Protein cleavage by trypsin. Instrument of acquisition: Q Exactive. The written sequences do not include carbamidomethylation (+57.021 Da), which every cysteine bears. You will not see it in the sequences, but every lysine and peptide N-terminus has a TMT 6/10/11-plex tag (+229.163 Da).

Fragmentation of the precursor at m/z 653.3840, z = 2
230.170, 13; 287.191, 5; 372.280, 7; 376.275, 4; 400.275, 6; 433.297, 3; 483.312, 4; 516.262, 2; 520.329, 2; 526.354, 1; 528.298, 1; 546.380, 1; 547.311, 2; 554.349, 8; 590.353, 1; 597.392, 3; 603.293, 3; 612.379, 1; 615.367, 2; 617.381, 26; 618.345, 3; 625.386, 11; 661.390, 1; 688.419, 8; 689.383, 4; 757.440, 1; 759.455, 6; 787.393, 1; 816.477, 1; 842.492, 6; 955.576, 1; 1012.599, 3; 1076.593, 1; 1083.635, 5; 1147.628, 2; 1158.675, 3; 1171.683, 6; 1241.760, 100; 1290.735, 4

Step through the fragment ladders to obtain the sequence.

With m/z 653.3840 and charge 2+, the precursor has a neutral mass of 1304.753 Da.

y series read C-terminus first; origin at water plus a proton (19.018):
y1 376.275: +357.257 = K(+229.16)
y2 433.297: +57.022 = G
y3 520.329: +87.032 = S
y4 617.381: +97.052 = P
y5 688.419: +71.038 = A
y6 759.455: +71.036 = A
Final y -> MH+: 546.31 = residues left unassigned

b-ion series, N-terminus onward, starting at 1.007 (a proton):
b1 287.191: +286.184 = G with the terminal +229.16
b2 400.275: +113.084 = L/I
b3 547.311: +147.036 = M(+15.99)
b4 618.345: +71.034 = A
b5 689.383: +71.038 = A

The peptide that matches is GLM(+15.99)AAPSGK, with a calculated mass of 1304.753 Da. Note that the steps do not separate L from I.

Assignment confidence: very strong, 99%
Labelled peaks: y1 +K (376.275) | y2 +G (433.297) | y3 +S (520.329) | y4 +P (617.381) | y5 +A (688.419) | y6 +A (759.455) | b1 +G (287.191) | b2 +L (400.275) | b3 +M(+15.99) (547.311) | b4 +A (618.345) | b5 +A (689.383) | y7-64 (842.492) | y8-64 (955.576) | b3-64 (483.312) | b4-64 (554.349) | b5-64 (625.386) | a2 (372.280) | a4 (590.353) | a5 (661.390) | whole tag (230.170)